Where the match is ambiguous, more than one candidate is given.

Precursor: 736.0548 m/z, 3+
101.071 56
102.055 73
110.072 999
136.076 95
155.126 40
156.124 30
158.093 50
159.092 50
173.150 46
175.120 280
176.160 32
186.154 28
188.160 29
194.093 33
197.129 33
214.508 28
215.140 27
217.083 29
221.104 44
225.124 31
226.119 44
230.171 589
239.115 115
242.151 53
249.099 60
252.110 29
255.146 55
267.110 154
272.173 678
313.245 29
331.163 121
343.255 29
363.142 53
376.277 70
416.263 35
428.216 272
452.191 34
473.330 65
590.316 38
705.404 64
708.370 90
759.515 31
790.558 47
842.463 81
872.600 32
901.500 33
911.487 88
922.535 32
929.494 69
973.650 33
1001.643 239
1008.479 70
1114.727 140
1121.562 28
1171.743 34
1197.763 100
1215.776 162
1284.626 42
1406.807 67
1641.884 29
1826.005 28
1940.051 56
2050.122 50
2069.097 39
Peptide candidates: {"HENAIK[TMT6plex]YLGQDYEQLR": "99%"}
Mods: a TMT 6/10/11-plex tag on K6
Mass error: +2.0 ppm
Share of listed intensity explained: 53%
Bonds covered: 11 of 15
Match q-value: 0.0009
Species: Homo sapiens
Neutral mass: 2205.143 Da
Marked peaks: immonium Q 101.071, immonium E 102.055, immonium H 110.072, immonium Y 136.076, y1-NH3 158.093, y1 175.120, tag ion 230.171, a2 239.115, b2-H2O 249.099, b2 267.110, b3-H2O 363.142, y3 416.263, int ENAI 428.216, b4 452.191, y5 708.370, b6 922.535, y8 1008.479, y9 1121.562, y10 1284.626, y11 1641.884, y13 1826.005, y14 1940.051, y15 2069.097

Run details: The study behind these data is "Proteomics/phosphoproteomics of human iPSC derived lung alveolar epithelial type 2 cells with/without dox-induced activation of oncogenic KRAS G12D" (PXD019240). Source species: Homo sapiens. Experimental condition: strain: iPSC line with NKX2-1 GFP and SFTPC tdTomato reporters; material: iPSC-derived alveolar epithelial type 2 cells; genotype: doxycycline-inducible KRAS G12D in AAVS1; extract: whole proteome; tmt mix: doxycycline vs vehicle. enzyme=trypsin. The mass spectrometer used for acquisition was Q Exactive HF-X. Peaks come from MaxQuant's processed lists, in which most multiply charged fragments are given as 1+.